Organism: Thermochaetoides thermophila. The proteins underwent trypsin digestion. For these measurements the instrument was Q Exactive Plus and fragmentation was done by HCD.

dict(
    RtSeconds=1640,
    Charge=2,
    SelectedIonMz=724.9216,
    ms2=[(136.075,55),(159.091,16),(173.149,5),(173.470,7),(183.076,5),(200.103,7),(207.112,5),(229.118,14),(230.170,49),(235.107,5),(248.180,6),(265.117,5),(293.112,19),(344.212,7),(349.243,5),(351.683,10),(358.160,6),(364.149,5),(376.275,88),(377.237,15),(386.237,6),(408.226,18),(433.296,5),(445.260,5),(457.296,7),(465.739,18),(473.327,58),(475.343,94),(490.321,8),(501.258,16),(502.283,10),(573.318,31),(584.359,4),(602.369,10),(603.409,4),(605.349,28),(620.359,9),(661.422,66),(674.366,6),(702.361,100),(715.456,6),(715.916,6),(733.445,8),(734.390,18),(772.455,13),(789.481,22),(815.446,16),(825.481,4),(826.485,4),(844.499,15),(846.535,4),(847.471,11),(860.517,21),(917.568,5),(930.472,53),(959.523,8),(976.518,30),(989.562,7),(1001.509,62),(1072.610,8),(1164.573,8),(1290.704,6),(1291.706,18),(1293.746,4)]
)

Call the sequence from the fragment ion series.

The precursor sits at m/z 724.9216 with charge 2+, so the neutral mass is 1447.829 Da.

We read the y series from the C-terminus, starting from water plus a proton (19.018):
y1 376.275: +357.257 = K(+229.16)
y2 473.327: +97.052 = P
y3 602.369: +129.042 = E
y4 715.456: +113.087 = L/I
y5 844.499: +129.043 = E
y6 959.523: +115.024 = D
y7 1072.610: +113.087 = L/I
Between the last y ion and the whole peptide (MH+): 376.23 = F with the terminal +229.16

b series, read from the N-terminus, starting from a proton (1.007):
b1 377.237: +376.230 = F with the terminal +229.16
b2 490.321: +113.084 = L/I
b3 605.349: +115.028 = D
b4 734.390: +129.041 = E
b5 847.471: +113.081 = L/I
b6 976.518: +129.047 = E
Subtract the last b ion from the whole peptide (MH+, less water): 454.31 = possibly K(+229.16) + P (order not shown)

We match the spectrum to [TMT6plex]-FLDEIEPK[TMT6plex], calculated mass 1447.833 Da. These steps cannot tell L from I.

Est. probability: 0.99
Fragment ions:
376.275  y1
473.327  y2
602.369  y3
715.456  y4
844.499  y5
959.523  y6
1072.610  y7
377.237  b1
490.321  b2
605.349  b3
734.390  b4
847.471  b5
976.518  b6
584.359  y3-H2O
826.485  y5-H2O
349.243  a1
715.916  precursor-H2O^2+
358.160  int(LDE)
230.170  cleaved tag